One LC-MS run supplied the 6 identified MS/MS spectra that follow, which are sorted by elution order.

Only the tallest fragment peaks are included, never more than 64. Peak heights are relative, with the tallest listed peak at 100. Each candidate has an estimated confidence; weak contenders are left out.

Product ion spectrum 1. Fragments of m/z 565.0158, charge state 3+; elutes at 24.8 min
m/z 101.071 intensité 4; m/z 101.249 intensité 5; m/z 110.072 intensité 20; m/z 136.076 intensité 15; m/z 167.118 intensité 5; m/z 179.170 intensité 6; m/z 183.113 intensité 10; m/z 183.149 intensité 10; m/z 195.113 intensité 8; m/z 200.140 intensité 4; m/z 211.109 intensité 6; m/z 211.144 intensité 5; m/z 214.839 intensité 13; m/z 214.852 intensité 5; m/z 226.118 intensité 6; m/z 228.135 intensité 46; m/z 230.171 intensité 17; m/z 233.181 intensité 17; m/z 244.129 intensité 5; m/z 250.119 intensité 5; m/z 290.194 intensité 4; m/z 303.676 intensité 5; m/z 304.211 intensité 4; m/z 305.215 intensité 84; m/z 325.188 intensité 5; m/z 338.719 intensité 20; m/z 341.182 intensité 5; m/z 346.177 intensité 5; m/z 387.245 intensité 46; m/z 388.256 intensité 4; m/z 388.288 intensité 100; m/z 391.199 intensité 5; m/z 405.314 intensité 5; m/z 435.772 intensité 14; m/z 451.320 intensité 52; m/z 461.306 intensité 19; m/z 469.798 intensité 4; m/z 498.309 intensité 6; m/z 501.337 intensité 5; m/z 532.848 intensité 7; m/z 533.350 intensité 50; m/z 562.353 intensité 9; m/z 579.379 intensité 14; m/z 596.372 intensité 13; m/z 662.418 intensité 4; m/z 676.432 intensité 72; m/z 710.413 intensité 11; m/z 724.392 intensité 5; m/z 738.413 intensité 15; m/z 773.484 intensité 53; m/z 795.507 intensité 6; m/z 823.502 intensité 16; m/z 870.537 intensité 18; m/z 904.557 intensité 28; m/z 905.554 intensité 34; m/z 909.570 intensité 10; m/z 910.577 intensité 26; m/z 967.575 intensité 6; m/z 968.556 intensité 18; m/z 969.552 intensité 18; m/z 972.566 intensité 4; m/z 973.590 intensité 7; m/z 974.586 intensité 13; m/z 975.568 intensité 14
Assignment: LNYK(+304.21)PPPQK(+304.21) (0.99)
Share of listed intensity explained: 47%
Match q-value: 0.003
Protein: Rho GDP-dissociation inhibitor 2 (ARHGDIB, P52566)
Position in protein: 22-30
Organism: Homo sapiens
Assignments:
m/z 101.071 intensité 4 "imm Q"; m/z 101.249 intensité 5 "unassigned"; m/z 110.072 intensité 20 "unassigned"; m/z 136.076 intensité 15 "imm Y"; m/z 167.118 intensité 5 "unassigned"; m/z 179.170 intensité 6 "unassigned"; m/z 183.113 intensité 10 "unassigned"; m/z 183.149 intensité 10 "unassigned"; m/z 195.113 intensité 8 "unassigned"; m/z 200.140 intensité 4 "a2"; m/z 211.109 intensité 6 "b2-NH3"; m/z 211.144 intensité 5 "unassigned"; m/z 214.839 intensité 13 "unassigned"; m/z 214.852 intensité 5 "unassigned"; m/z 226.118 intensité 6 "unassigned"; m/z 228.135 intensité 46 "b2"; m/z 230.171 intensité 17 "unassigned"; m/z 233.181 intensité 17 "unassigned"; m/z 244.129 intensité 5 "unassigned"; m/z 250.119 intensité 5 "unassigned"; m/z 290.194 intensité 4 "y2++"; m/z 303.676 intensité 5 "unassigned"; m/z 304.211 intensité 4 "unassigned"; m/z 305.215 intensité 84 "intact tag"; m/z 325.188 intensité 5 "unassigned"; m/z 338.719 intensité 20 "y3++"; m/z 341.182 intensité 5 "unassigned"; m/z 346.177 intensité 5 "unassigned"; m/z 387.245 intensité 46 "y4++"; m/z 388.256 intensité 4 "unassigned"; m/z 388.288 intensité 100 "unassigned"; m/z 391.199 intensité 5 "b3"; m/z 405.314 intensité 5 "unassigned"; m/z 435.772 intensité 14 "y5++"; m/z 451.320 intensité 52 "y1"; m/z 461.306 intensité 19 "unassigned"; m/z 469.798 intensité 4 "unassigned"; m/z 498.309 intensité 6 "unassigned"; m/z 501.337 intensité 5 "unassigned"; m/z 532.848 intensité 7 "unassigned"; m/z 533.350 intensité 50 "unassigned"; m/z 562.353 intensité 9 "y2-NH3"; m/z 579.379 intensité 14 "y2"; m/z 596.372 intensité 13 "unassigned"; m/z 662.418 intensité 4 "unassigned"; m/z 676.432 intensité 72 "y3"; m/z 710.413 intensité 11 "int NYK(+304.21)"; m/z 724.392 intensité 5 "unassigned"; m/z 738.413 intensité 15 "unassigned"; m/z 773.484 intensité 53 "y4"; m/z 795.507 intensité 6 "a4"; m/z 823.502 intensité 16 "b4"; m/z 870.537 intensité 18 "y5"; m/z 904.557 intensité 28 "unassigned"; m/z 905.554 intensité 34 "unassigned"; m/z 909.570 intensité 10 "unassigned"; m/z 910.577 intensité 26 "unassigned"; m/z 967.575 intensité 6 "unassigned"; m/z 968.556 intensité 18 "unassigned"; m/z 969.552 intensité 18 "unassigned"; m/z 972.566 intensité 4 "unassigned"; m/z 973.590 intensité 7 "unassigned"; m/z 974.586 intensité 13 "unassigned"; m/z 975.568 intensité 14 "unassigned"

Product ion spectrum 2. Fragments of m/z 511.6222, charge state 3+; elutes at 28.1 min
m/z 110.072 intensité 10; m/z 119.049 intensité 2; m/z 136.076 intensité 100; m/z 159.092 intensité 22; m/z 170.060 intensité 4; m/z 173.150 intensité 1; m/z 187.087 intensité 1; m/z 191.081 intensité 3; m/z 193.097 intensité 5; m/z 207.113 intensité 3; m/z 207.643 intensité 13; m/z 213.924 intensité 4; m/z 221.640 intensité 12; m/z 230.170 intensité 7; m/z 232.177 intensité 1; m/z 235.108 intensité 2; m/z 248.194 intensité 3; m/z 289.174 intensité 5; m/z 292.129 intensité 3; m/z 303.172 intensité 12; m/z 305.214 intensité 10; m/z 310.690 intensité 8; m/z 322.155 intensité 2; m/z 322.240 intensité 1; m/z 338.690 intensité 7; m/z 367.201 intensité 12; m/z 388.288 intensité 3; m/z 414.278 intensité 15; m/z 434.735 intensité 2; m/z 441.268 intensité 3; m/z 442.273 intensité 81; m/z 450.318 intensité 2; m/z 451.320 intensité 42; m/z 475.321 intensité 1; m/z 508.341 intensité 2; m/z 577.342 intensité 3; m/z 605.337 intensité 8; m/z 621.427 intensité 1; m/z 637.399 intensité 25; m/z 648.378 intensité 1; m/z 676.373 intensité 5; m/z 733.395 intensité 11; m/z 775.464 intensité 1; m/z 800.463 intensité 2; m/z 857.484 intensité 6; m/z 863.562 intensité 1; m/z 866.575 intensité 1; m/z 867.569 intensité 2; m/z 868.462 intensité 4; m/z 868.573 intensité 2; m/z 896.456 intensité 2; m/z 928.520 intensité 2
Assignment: (+304.21)-HYAGYWK(+304.21) (0.98)
Share of listed intensity explained: 85%
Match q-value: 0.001
Protein: Enoyl-CoA delta isomerase 1, mitochondrial (ECI1, P42126)
Position in protein: 120-126
Organism: Homo sapiens
Peptide ends: one end was not made by the enzyme
Assignments:
m/z 110.072 intensité 10 "imm H"; m/z 119.049 intensité 2 "unassigned"; m/z 136.076 intensité 100 "imm Y"; m/z 159.092 intensité 22 "imm W"; m/z 170.060 intensité 4 "unassigned"; m/z 173.150 intensité 1 "unassigned"; m/z 187.087 intensité 1 "unassigned"; m/z 191.081 intensité 3 "unassigned"; m/z 193.097 intensité 5 "unassigned"; m/z 207.113 intensité 3 "int YA-CO"; m/z 207.643 intensité 13 "unassigned"; m/z 213.924 intensité 4 "unassigned"; m/z 221.640 intensité 12 "b1++"; m/z 230.170 intensité 7 "unassigned"; m/z 232.177 intensité 1 "unassigned"; m/z 235.108 intensité 2 "int YA"; m/z 248.194 intensité 3 "unassigned"; m/z 289.174 intensité 5 "unassigned"; m/z 292.129 intensité 3 "int YAG"; m/z 303.172 intensité 12 "b2++"; m/z 305.214 intensité 10 "intact tag"; m/z 310.690 intensité 8 "y2-NH3++"; m/z 322.155 intensité 2 "unassigned"; m/z 322.240 intensité 1 "unassigned"; m/z 338.690 intensité 7 "b3++"; m/z 367.201 intensité 12 "b4++"; m/z 388.288 intensité 3 "unassigned"; m/z 414.278 intensité 15 "a1"; m/z 434.735 intensité 2 "unassigned"; m/z 441.268 intensité 3 "unassigned"; m/z 442.273 intensité 81 "b1"; m/z 450.318 intensité 2 "unassigned"; m/z 451.320 intensité 42 "y1"; m/z 475.321 intensité 1 "unassigned"; m/z 508.341 intensité 2 "unassigned"; m/z 577.342 intensité 3 "a2"; m/z 605.337 intensité 8 "b2"; m/z 621.427 intensité 1 "unassigned"; m/z 637.399 intensité 25 "y2"; m/z 648.378 intensité 1 "a3"; m/z 676.373 intensité 5 "b3"; m/z 733.395 intensité 11 "b4"; m/z 775.464 intensité 1 "unassigned"; m/z 800.463 intensité 2 "y3"; m/z 857.484 intensité 6 "y4"; m/z 863.562 intensité 1 "unassigned"; m/z 866.575 intensité 1 "unassigned"; m/z 867.569 intensité 2 "unassigned"; m/z 868.462 intensité 4 "a5"; m/z 868.573 intensité 2 "unassigned"; m/z 896.456 intensité 2 "b5"; m/z 928.520 intensité 2 "y5"

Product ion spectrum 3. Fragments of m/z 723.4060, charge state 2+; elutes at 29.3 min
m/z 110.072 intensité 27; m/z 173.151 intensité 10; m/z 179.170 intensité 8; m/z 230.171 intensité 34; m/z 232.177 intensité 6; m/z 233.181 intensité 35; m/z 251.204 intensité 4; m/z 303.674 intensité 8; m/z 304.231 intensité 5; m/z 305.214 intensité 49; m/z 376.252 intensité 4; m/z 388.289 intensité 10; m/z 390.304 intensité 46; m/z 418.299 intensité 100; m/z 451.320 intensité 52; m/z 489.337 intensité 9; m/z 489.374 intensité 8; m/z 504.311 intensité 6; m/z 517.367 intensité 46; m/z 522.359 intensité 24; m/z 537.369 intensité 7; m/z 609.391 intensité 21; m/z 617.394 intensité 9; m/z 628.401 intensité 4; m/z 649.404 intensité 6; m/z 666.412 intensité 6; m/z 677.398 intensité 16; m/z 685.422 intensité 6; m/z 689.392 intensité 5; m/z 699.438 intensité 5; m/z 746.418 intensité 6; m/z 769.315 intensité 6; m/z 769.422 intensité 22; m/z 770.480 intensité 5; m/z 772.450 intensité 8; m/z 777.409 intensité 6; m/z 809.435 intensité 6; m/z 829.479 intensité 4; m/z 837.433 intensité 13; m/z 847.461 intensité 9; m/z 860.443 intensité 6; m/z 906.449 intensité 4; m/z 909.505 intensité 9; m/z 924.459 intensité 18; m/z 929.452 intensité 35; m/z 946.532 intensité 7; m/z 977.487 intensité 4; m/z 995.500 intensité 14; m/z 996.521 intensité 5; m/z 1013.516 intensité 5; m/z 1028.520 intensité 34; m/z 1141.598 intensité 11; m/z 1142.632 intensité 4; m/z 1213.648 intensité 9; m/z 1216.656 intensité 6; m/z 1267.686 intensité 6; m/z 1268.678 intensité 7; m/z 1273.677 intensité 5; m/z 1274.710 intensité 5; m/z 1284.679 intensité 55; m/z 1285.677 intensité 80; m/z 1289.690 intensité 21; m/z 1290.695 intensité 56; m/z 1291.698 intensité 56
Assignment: (+304.21)-LVC(+57.02)C(+57.02)SAK(+304.21) (0.99)
Share of listed intensity explained: 46%
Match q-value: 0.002
Protein: T-complex protein 1 subunit theta (CCT8, P50990)
Position in protein: 146-152
Organism: Homo sapiens
Peptide ends: one end was not made by the enzyme
Assignments:
m/z 110.072 intensité 27 "unassigned"; m/z 173.151 intensité 10 "unassigned"; m/z 179.170 intensité 8 "unassigned"; m/z 230.171 intensité 34 "unassigned"; m/z 232.177 intensité 6 "unassigned"; m/z 233.181 intensité 35 "unassigned"; m/z 251.204 intensité 4 "unassigned"; m/z 303.674 intensité 8 "unassigned"; m/z 304.231 intensité 5 "unassigned"; m/z 305.214 intensité 49 "intact tag"; m/z 376.252 intensité 4 "unassigned"; m/z 388.289 intensité 10 "unassigned"; m/z 390.304 intensité 46 "a1"; m/z 418.299 intensité 100 "b1"; m/z 451.320 intensité 52 "y1"; m/z 489.337 intensité 9 "unassigned"; m/z 489.374 intensité 8 "a2"; m/z 504.311 intensité 6 "unassigned"; m/z 517.367 intensité 46 "b2"; m/z 522.359 intensité 24 "y2"; m/z 537.369 intensité 7 "unassigned"; m/z 609.391 intensité 21 "y3"; m/z 617.394 intensité 9 "unassigned"; m/z 628.401 intensité 4 "unassigned"; m/z 649.404 intensité 6 "a3"; m/z 666.412 intensité 6 "unassigned"; m/z 677.398 intensité 16 "b3"; m/z 685.422 intensité 6 "unassigned"; m/z 689.392 intensité 5 "unassigned"; m/z 699.438 intensité 5 "unassigned"; m/z 746.418 intensité 6 "unassigned"; m/z 769.315 intensité 6 "unassigned"; m/z 769.422 intensité 22 "y4"; m/z 770.480 intensité 5 "unassigned"; m/z 772.450 intensité 8 "unassigned"; m/z 777.409 intensité 6 "unassigned"; m/z 809.435 intensité 6 "a4"; m/z 829.479 intensité 4 "unassigned"; m/z 837.433 intensité 13 "b4"; m/z 847.461 intensité 9 "unassigned"; m/z 860.443 intensité 6 "unassigned"; m/z 906.449 intensité 4 "b5-H2O"; m/z 909.505 intensité 9 "unassigned"; m/z 924.459 intensité 18 "b5"; m/z 929.452 intensité 35 "y5"; m/z 946.532 intensité 7 "unassigned"; m/z 977.487 intensité 4 "b6-H2O"; m/z 995.500 intensité 14 "b6"; m/z 996.521 intensité 5 "unassigned"; m/z 1013.516 intensité 5 "unassigned"; m/z 1028.520 intensité 34 "y6"; m/z 1141.598 intensité 11 "unassigned"; m/z 1142.632 intensité 4 "unassigned"; m/z 1213.648 intensité 9 "unassigned"; m/z 1216.656 intensité 6 "unassigned"; m/z 1267.686 intensité 6 "unassigned"; m/z 1268.678 intensité 7 "unassigned"; m/z 1273.677 intensité 5 "unassigned"; m/z 1274.710 intensité 5 "unassigned"; m/z 1284.679 intensité 55 "unassigned"; m/z 1285.677 intensité 80 "unassigned"; m/z 1289.690 intensité 21 "unassigned"; m/z 1290.695 intensité 56 "unassigned"; m/z 1291.698 intensité 56 "unassigned"

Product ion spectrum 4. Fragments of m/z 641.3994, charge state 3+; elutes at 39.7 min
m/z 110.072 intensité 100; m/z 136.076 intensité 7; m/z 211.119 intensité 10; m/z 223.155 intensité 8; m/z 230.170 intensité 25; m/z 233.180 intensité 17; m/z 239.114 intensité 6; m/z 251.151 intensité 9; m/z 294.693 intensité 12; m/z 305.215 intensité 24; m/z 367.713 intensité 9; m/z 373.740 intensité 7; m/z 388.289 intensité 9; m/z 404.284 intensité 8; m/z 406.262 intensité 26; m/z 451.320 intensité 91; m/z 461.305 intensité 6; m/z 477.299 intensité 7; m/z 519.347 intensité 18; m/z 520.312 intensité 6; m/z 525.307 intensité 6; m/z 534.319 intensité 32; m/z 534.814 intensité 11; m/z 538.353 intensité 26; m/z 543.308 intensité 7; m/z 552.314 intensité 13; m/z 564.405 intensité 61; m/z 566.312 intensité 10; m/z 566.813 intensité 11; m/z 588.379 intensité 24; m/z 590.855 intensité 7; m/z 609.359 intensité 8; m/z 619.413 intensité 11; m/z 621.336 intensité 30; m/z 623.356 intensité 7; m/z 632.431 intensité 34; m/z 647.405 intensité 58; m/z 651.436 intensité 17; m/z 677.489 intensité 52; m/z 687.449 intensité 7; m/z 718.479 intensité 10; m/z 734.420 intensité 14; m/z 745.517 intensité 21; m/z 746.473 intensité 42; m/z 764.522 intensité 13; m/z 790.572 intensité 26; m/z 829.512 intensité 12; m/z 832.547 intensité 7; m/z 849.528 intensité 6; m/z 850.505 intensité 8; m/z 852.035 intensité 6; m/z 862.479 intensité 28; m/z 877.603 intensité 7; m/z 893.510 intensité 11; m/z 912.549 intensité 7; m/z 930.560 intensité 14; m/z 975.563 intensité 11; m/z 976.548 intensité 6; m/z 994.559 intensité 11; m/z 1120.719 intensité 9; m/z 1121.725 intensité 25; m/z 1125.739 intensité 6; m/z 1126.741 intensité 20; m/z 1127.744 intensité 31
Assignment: (+304.21)-TAGLVM(+15.99)THLILK(+304.21) at M+1 (0.99)
Share of listed intensity explained: 55%
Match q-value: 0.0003
Protein: Condensin complex subunit 1 (NCAPD2, Q15021)
Position in protein: 1111-1122
Organism: Homo sapiens
Assignments:
m/z 110.072 intensité 100 "imm H"; m/z 136.076 intensité 7 "unassigned"; m/z 211.119 intensité 10 "int TH-CO"; m/z 223.155 intensité 8 "int HL-CO"; m/z 230.170 intensité 25 "unassigned"; m/z 233.180 intensité 17 "unassigned"; m/z 239.114 intensité 6 "int TH"; m/z 251.151 intensité 9 "int HL"; m/z 294.693 intensité 12 "unassigned"; m/z 305.215 intensité 24 "intact tag"; m/z 367.713 intensité 9 "unassigned"; m/z 373.740 intensité 7 "unassigned"; m/z 388.289 intensité 9 "unassigned"; m/z 404.284 intensité 8 "unassigned"; m/z 406.262 intensité 26 "b1"; m/z 451.320 intensité 91 "y1"; m/z 461.305 intensité 6 "unassigned"; m/z 477.299 intensité 7 "b2"; m/z 519.347 intensité 18 "unassigned"; m/z 520.312 intensité 6 "unassigned"; m/z 525.307 intensité 6 "unassigned"; m/z 534.319 intensité 32 "b3"; m/z 534.814 intensité 11 "unassigned"; m/z 538.353 intensité 26 "unassigned"; m/z 543.308 intensité 7 "unassigned"; m/z 552.314 intensité 13 "unassigned"; m/z 564.405 intensité 61 "y2"; m/z 566.312 intensité 10 "b8++"; m/z 566.813 intensité 11 "b8++ isotope"; m/z 588.379 intensité 24 "unassigned"; m/z 590.855 intensité 7 "unassigned"; m/z 609.359 intensité 8 "unassigned"; m/z 619.413 intensité 11 "a4"; m/z 621.336 intensité 30 "unassigned"; m/z 623.356 intensité 7 "unassigned"; m/z 632.431 intensité 34 "unassigned"; m/z 647.405 intensité 58 "b4"; m/z 651.436 intensité 17 "unassigned"; m/z 677.489 intensité 52 "y3"; m/z 687.449 intensité 7 "unassigned"; m/z 718.479 intensité 10 "a5"; m/z 734.420 intensité 14 "unassigned"; m/z 745.517 intensité 21 "unassigned"; m/z 746.473 intensité 42 "b5"; m/z 764.522 intensité 13 "unassigned"; m/z 790.572 intensité 26 "y4"; m/z 829.512 intensité 12 "b6-CH4SO"; m/z 832.547 intensité 7 "unassigned"; m/z 849.528 intensité 6 "unassigned"; m/z 850.505 intensité 8 "unassigned"; m/z 852.035 intensité 6 "unassigned"; m/z 862.479 intensité 28 "unassigned"; m/z 877.603 intensité 7 "unassigned"; m/z 893.510 intensité 11 "b6"; m/z 912.549 intensité 7 "unassigned"; m/z 930.560 intensité 14 "b7-CH4SO"; m/z 975.563 intensité 11 "unassigned"; m/z 976.548 intensité 6 "b7-H2O"; m/z 994.559 intensité 11 "b7"; m/z 1120.719 intensité 9 "unassigned"; m/z 1121.725 intensité 25 "unassigned"; m/z 1125.739 intensité 6 "unassigned"; m/z 1126.741 intensité 20 "unassigned"; m/z 1127.744 intensité 31 "unassigned"

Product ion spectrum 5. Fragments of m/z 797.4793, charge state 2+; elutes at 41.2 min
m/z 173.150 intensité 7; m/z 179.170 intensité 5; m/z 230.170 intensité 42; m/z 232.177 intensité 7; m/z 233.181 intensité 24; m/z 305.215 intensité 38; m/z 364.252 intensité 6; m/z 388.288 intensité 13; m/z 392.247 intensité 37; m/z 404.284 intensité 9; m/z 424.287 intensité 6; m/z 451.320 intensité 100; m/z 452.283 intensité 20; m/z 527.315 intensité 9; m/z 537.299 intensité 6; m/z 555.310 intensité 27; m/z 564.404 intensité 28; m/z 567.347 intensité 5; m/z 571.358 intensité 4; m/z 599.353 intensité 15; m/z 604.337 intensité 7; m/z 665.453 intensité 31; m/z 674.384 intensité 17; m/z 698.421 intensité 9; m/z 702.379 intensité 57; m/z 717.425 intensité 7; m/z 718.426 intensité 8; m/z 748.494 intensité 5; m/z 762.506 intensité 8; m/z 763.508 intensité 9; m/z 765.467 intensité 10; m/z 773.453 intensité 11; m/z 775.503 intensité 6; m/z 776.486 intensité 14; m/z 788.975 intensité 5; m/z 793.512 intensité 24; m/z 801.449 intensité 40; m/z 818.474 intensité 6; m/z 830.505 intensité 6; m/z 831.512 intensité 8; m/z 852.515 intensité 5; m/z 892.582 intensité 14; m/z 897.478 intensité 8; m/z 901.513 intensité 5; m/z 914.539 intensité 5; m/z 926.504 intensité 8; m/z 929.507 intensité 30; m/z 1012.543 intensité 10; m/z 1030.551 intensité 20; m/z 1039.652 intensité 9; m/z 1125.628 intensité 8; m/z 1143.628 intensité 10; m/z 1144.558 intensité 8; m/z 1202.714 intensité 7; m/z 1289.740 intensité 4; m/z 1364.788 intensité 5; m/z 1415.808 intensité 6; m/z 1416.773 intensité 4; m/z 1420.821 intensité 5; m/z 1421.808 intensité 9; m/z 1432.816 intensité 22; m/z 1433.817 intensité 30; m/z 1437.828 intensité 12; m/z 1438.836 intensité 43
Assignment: (+304.21)-SYFVQTLK(+304.21) (0.99)
Share of listed intensity explained: 58%
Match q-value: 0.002
Protein: Intraflagellar transport protein 25 homolog (IFT25, Q9Y547)
Position in protein: 66-73
Organism: Homo sapiens
Peptide ends: one end was not made by the enzyme
Assignments:
m/z 173.150 intensité 7 "unassigned"; m/z 179.170 intensité 5 "unassigned"; m/z 230.170 intensité 42 "unassigned"; m/z 232.177 intensité 7 "unassigned"; m/z 233.181 intensité 24 "unassigned"; m/z 305.215 intensité 38 "intact tag"; m/z 364.252 intensité 6 "a1"; m/z 388.288 intensité 13 "unassigned"; m/z 392.247 intensité 37 "b1"; m/z 404.284 intensité 9 "unassigned"; m/z 424.287 intensité 6 "unassigned"; m/z 451.320 intensité 100 "y1"; m/z 452.283 intensité 20 "unassigned"; m/z 527.315 intensité 9 "a2"; m/z 537.299 intensité 6 "b2-H2O"; m/z 555.310 intensité 27 "b2"; m/z 564.404 intensité 28 "y2"; m/z 567.347 intensité 5 "unassigned"; m/z 571.358 intensité 4 "unassigned"; m/z 599.353 intensité 15 "unassigned"; m/z 604.337 intensité 7 "unassigned"; m/z 665.453 intensité 31 "y3"; m/z 674.384 intensité 17 "a3"; m/z 698.421 intensité 9 "unassigned"; m/z 702.379 intensité 57 "b3"; m/z 717.425 intensité 7 "unassigned"; m/z 718.426 intensité 8 "unassigned"; m/z 748.494 intensité 5 "unassigned"; m/z 762.506 intensité 8 "unassigned"; m/z 763.508 intensité 9 "unassigned"; m/z 765.467 intensité 10 "unassigned"; m/z 773.453 intensité 11 "a4"; m/z 775.503 intensité 6 "y4-H2O"; m/z 776.486 intensité 14 "y4-NH3"; m/z 788.975 intensité 5 "unassigned"; m/z 793.512 intensité 24 "y4"; m/z 801.449 intensité 40 "b4"; m/z 818.474 intensité 6 "unassigned"; m/z 830.505 intensité 6 "unassigned"; m/z 831.512 intensité 8 "unassigned"; m/z 852.515 intensité 5 "unassigned"; m/z 892.582 intensité 14 "y5"; m/z 897.478 intensité 8 "unassigned"; m/z 901.513 intensité 5 "a5"; m/z 914.539 intensité 5 "unassigned"; m/z 926.504 intensité 8 "unassigned"; m/z 929.507 intensité 30 "b5"; m/z 1012.543 intensité 10 "b6-H2O"; m/z 1030.551 intensité 20 "b6"; m/z 1039.652 intensité 9 "y6"; m/z 1125.628 intensité 8 "b7-H2O"; m/z 1143.628 intensité 10 "b7"; m/z 1144.558 intensité 8 "unassigned"; m/z 1202.714 intensité 7 "y7"; m/z 1289.740 intensité 4 "unassigned"; m/z 1364.788 intensité 5 "unassigned"; m/z 1415.808 intensité 6 "unassigned"; m/z 1416.773 intensité 4 "unassigned"; m/z 1420.821 intensité 5 "unassigned"; m/z 1421.808 intensité 9 "unassigned"; m/z 1432.816 intensité 22 "unassigned"; m/z 1433.817 intensité 30 "unassigned"; m/z 1437.828 intensité 12 "unassigned"; m/z 1438.836 intensité 43 "unassigned"

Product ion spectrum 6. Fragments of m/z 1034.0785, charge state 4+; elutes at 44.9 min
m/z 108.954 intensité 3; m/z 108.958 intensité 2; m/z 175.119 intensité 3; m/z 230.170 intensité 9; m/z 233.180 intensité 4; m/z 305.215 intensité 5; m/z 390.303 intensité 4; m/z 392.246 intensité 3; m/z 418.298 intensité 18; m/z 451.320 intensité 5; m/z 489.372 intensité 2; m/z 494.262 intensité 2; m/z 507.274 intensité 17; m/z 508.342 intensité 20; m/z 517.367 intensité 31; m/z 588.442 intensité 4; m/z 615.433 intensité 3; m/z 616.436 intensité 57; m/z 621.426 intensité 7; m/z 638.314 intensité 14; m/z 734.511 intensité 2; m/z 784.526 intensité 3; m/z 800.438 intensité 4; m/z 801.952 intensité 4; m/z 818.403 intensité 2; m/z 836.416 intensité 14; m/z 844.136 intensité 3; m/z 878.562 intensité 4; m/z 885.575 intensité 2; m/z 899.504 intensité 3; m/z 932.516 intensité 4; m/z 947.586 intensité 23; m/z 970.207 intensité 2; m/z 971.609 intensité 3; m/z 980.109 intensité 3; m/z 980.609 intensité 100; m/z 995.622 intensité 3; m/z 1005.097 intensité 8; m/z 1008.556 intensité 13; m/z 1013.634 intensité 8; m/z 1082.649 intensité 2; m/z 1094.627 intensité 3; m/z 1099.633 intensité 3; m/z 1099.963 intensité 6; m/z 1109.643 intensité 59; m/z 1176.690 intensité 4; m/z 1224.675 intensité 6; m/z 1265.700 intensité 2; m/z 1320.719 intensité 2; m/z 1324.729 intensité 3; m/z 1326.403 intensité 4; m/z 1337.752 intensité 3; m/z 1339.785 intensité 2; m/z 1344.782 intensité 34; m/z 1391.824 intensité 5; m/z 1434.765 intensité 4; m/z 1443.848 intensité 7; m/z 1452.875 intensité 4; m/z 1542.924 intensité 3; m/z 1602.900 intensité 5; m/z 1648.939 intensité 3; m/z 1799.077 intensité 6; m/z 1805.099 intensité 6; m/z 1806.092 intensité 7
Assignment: (+304.21)-SDMPTPGTSATPGLRPGLGK(+304.21)PPAIDPLVNQAAAGLR at M+1 (0.90)
Share of listed intensity explained: 31%
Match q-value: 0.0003
Protein: Transducin-like enhancer protein 1 (TLE1, Q04724)
Position in protein: 324-359
Organism: Homo sapiens
Assignments:
m/z 108.954 intensité 3 "unassigned"; m/z 108.958 intensité 2 "unassigned"; m/z 175.119 intensité 3 "y1"; m/z 230.170 intensité 9 "unassigned"; m/z 233.180 intensité 4 "unassigned"; m/z 305.215 intensité 5 "intact tag"; m/z 390.303 intensité 4 "unassigned"; m/z 392.246 intensité 3 "b1"; m/z 418.298 intensité 18 "unassigned"; m/z 451.320 intensité 5 "unassigned"; m/z 489.372 intensité 2 "unassigned"; m/z 494.262 intensité 2 "int PPAID"; m/z 507.274 intensité 17 "b2"; m/z 508.342 intensité 20 "unassigned"; m/z 517.367 intensité 31 "unassigned"; m/z 588.442 intensité 4 "unassigned"; m/z 615.433 intensité 3 "unassigned"; m/z 616.436 intensité 57 "unassigned"; m/z 621.426 intensité 7 "unassigned"; m/z 638.314 intensité 14 "b3"; m/z 734.511 intensité 2 "unassigned"; m/z 784.526 intensité 3 "unassigned"; m/z 800.438 intensité 4 "y8"; m/z 801.952 intensité 4 "y16++"; m/z 818.403 intensité 2 "b5-H2O"; m/z 836.416 intensité 14 "b5"; m/z 844.136 intensité 3 "b20+++"; m/z 878.562 intensité 4 "unassigned"; m/z 885.575 intensité 2 "unassigned"; m/z 899.504 intensité 3 "y9"; m/z 932.516 intensité 4 "b23+++"; m/z 947.586 intensité 23 "unassigned"; m/z 970.207 intensité 2 "b24+++"; m/z 971.609 intensité 3 "unassigned"; m/z 980.109 intensité 3 "unassigned"; m/z 980.609 intensité 100 "unassigned"; m/z 995.622 intensité 3 "unassigned"; m/z 1005.097 intensité 8 "unassigned"; m/z 1008.556 intensité 13 "b25+++"; m/z 1013.634 intensité 8 "unassigned"; m/z 1082.649 intensité 2 "unassigned"; m/z 1094.627 intensité 3 "unassigned"; m/z 1099.633 intensité 3 "y31+++"; m/z 1099.963 intensité 6 "y31+++ isotope"; m/z 1109.643 intensité 59 "y11"; m/z 1176.690 intensité 4 "unassigned"; m/z 1224.675 intensité 6 "y12"; m/z 1265.700 intensité 2 "b20++"; m/z 1320.719 intensité 2 "y13-NH3"; m/z 1324.729 intensité 3 "unassigned"; m/z 1326.403 intensité 4 "unassigned"; m/z 1337.752 intensité 3 "y13"; m/z 1339.785 intensité 2 "unassigned"; m/z 1344.782 intensité 34 "unassigned"; m/z 1391.824 intensité 5 "y25++"; m/z 1434.765 intensité 4 "unassigned"; m/z 1443.848 intensité 7 "unassigned"; m/z 1452.875 intensité 4 "unassigned"; m/z 1542.924 intensité 3 "unassigned"; m/z 1602.900 intensité 5 "y16"; m/z 1648.939 intensité 3 "y31++"; m/z 1799.077 intensité 6 "unassigned"; m/z 1805.099 intensité 6 "unassigned"; m/z 1806.092 intensité 7 "unassigned"

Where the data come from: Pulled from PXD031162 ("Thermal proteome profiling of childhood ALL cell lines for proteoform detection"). Taxon: Homo sapiens. Protease for the digest: trypsin. Which instrument and fragmentation? Q Exactive HF and HCD.